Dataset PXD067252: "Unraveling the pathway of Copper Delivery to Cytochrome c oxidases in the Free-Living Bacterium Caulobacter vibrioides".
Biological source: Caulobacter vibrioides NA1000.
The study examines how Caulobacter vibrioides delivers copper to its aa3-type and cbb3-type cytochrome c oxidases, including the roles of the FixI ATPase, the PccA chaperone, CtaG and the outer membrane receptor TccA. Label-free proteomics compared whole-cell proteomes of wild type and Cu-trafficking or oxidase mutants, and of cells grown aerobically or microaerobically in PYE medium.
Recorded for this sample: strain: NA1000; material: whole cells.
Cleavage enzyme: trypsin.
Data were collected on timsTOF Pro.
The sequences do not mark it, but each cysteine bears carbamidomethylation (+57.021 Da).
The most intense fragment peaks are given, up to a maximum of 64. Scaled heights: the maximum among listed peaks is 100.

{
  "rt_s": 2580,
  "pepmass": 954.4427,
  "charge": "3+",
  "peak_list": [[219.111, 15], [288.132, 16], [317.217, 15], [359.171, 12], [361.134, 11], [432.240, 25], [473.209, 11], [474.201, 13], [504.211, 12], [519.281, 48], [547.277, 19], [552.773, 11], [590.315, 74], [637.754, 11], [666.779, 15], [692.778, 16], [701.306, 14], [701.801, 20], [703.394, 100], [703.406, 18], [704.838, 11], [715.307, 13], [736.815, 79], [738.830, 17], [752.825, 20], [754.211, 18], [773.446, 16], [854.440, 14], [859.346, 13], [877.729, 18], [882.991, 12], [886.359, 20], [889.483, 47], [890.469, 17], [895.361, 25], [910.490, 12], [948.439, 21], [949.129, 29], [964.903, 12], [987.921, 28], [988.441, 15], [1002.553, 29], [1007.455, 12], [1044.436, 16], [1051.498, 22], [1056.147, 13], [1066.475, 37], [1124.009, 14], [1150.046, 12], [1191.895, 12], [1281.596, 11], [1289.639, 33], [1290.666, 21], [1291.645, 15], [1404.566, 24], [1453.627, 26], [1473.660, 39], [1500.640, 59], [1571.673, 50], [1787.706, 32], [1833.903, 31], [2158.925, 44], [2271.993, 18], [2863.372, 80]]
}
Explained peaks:
y3: 317.217
y4: 432.240
y5: 519.281
y6: 590.315
y7: 703.394
y8: 889.483
y9: 1002.553
y12: 1290.666
b2: 219.111
b14: 1500.640
b15: 1571.673
b20: 2158.925
b21: 2271.993
b3-H2O: 288.132
b4-H2O: 359.171
b13-NH3 2+: 692.778
b17-NH3 2+: 886.359
prec-H2O 3+: 948.439
internal MKED: 504.211
Rank 1: AFSAMKEDTSM(ox)EGVAGCALWLASDLGK
Confidence in the match: toss-up, 60%
Next best: AFSAM(ox)KEDTSMEGVAGCALWLASDLGK (long shot, 30%)
The site of the modification is ambiguous.
Observed mass: 2860.306 Da